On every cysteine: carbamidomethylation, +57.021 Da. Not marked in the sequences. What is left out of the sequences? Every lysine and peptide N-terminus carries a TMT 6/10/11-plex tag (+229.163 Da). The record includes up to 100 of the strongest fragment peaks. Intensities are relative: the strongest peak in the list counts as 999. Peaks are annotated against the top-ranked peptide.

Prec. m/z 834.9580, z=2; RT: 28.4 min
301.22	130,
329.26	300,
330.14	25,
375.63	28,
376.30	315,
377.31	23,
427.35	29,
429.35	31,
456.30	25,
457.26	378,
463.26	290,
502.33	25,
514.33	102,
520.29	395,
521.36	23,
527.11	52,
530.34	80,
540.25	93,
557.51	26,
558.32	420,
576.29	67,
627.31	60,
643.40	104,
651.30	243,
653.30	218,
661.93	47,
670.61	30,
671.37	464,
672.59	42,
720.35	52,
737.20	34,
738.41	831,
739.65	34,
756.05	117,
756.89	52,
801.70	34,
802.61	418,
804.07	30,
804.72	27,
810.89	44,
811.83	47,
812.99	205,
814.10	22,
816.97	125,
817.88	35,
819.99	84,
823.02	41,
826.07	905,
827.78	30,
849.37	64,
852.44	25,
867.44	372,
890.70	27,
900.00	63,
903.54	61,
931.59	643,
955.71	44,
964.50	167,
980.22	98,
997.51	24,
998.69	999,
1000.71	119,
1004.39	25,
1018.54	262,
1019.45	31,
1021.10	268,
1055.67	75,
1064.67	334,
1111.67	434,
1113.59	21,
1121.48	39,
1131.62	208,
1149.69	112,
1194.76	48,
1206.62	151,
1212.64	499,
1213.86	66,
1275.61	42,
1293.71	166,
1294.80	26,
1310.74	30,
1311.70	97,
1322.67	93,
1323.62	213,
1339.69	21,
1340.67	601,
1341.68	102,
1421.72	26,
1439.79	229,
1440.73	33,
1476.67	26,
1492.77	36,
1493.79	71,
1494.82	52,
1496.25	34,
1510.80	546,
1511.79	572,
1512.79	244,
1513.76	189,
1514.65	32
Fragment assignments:
* 376.30 = y(1) +K
* 463.26 = y(2) +S
* 520.29 = y(3) +G
* 651.30 = y(4) +M
* 738.41 = y(5) +S
* 867.44 = y(6) +E
* 1111.67 = y(8) +IM
* 1212.64 = y(9) +T
* 1340.67 = y(10) +Q
* 329.26 = b(1) +V
* 457.26 = b(2) +Q
* 558.32 = b(3) +T
* 671.37 = b(4) +I
* 802.61 = b(5) +M
* 931.59 = b(6) +E
* 1018.54 = b(7) +S
* 1149.69 = b(8) +M
* 1206.62 = b(9) +G
* 1293.71 = b(10) +S
* 502.33 = y(3)-H2O
* 720.35 = y(5)-H2O
* 849.37 = y(6)-H2O
* 1322.67 = y(10)-H2O
* 1323.62 = y(10)-NH3
* 540.25 = b(3)-H2O
* 653.30 = b(4)-H2O
* 1131.62 = b(8)-H2O
* 1275.61 = b(10)-H2O
* 301.22 = a(1)
* 429.35 = a(2)
* 530.34 = a(3)
* 643.40 = a(4)
* 903.54 = a(6)
* 826.07 = precursor-H2O^2
* 377.31 = y(1)+i
* 521.36 = y(3)+i
* 1019.45 = b(7)+i
* 1294.80 = b(10)+i
* 1341.68 = y(10)+i
Suggested sequence: VQTIMESMGSK [99%]
Error: +1.3 ppm
Cleavages seen: 10 of 10
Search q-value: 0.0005
Measured neutral mass: 1667.901 Da
Residues whose order the peaks leave open: none

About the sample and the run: Species: Homo sapiens. The sample: material: cell line lysate. The digestion used trypsin. Setup: Orbitrap Fusion, CID. Fragment tolerance: 0.5 m/z.